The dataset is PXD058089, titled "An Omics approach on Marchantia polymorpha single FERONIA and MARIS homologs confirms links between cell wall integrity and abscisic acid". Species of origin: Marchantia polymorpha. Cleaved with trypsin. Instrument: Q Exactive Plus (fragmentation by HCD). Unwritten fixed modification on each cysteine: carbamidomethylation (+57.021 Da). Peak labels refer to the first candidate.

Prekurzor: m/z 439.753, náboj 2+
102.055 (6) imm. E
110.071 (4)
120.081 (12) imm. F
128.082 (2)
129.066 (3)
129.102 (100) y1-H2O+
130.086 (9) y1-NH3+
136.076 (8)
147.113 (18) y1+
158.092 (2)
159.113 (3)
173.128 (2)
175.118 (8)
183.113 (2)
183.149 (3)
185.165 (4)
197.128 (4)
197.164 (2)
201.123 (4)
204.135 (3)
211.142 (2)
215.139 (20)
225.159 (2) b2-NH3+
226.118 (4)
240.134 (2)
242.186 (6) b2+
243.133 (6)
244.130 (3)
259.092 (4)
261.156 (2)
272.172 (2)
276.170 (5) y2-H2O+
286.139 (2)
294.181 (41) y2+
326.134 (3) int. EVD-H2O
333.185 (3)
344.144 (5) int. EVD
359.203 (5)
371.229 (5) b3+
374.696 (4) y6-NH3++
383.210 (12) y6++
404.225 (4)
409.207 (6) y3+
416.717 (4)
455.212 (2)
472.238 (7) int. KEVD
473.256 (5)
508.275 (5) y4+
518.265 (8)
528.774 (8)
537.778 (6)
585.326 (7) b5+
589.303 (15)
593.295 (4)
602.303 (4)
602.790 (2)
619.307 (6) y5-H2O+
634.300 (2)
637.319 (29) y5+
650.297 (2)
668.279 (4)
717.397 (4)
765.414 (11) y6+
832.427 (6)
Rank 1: LKEVDFK, 0.99
Theoretical neutral mass: 877.4909 Da | Cleavages seen: 6 of 6 | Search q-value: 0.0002 | Source protein: SAM domain-containing protein (AXG93_223s1130, A0A176W5G7) | Stretches of unproven order: none